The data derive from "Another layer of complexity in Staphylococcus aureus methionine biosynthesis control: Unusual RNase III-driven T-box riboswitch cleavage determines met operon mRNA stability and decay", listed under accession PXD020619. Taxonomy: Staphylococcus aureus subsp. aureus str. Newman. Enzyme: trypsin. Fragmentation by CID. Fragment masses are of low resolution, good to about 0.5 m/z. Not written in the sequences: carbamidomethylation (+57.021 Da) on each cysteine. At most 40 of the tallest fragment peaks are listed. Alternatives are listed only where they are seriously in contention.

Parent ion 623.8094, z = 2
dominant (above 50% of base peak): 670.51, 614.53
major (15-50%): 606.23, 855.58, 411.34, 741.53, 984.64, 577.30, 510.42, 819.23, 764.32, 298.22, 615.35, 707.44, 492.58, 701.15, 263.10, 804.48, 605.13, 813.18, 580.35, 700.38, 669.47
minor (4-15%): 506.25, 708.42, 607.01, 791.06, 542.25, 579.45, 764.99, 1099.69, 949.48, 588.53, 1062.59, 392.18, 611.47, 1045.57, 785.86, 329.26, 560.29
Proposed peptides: {"FDENACVIIR[Label:13C(6)15N(4)]": 0.99}
Calculated mass: 1245.6051 Da
Precursor error: -0.7 ppm
Protein's organism: Staphylococcus aureus
Measured neutral mass: 1245.604 Da
Order not fixed by the main ion series: none
Assigned peaks: b2 263.10, y2 298.22, b3 392.18, y3 411.34, b4 506.25, y4 510.42, b5-NH3 560.29, b5 577.30, precursor-H2O^2 614.53, y5 670.51, y6 741.53, y7 855.58, b8 949.48, y8 984.64, b9-NH3 1045.57, b9 1062.59, y9 1099.69